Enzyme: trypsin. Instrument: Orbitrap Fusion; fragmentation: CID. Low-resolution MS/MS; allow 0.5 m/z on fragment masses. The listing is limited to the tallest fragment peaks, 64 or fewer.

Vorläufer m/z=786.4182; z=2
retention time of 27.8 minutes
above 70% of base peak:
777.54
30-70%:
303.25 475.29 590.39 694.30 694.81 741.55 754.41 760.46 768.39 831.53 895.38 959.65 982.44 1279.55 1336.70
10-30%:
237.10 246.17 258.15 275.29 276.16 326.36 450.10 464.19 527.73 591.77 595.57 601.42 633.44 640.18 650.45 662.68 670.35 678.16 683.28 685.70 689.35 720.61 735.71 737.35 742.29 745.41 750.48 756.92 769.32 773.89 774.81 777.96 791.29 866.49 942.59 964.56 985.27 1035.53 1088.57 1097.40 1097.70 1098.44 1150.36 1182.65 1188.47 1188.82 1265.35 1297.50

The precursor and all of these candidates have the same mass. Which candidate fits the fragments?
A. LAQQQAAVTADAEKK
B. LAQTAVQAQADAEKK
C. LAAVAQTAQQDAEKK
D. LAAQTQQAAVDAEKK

D, LAAQTQQAAVDAEKK. Matched b and y ions by option: 8 for A, 7 for B, 7 for C and 13 for D.

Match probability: 99%
Peak labels:
275.29: y2+
475.29: y4+
590.39: y5+
689.35: y6+
760.46: y7+
831.53: y8+
959.65: y9+
1188.47: y11+
694.30: y13++
741.55: b7+
982.44: b10+
1097.70: b11+
1297.50: b13+
258.15: y2-NH3+
942.59: y9-NH3+
866.49: b9-NH3+
964.56: b10-H2O+
777.54: p-H2O++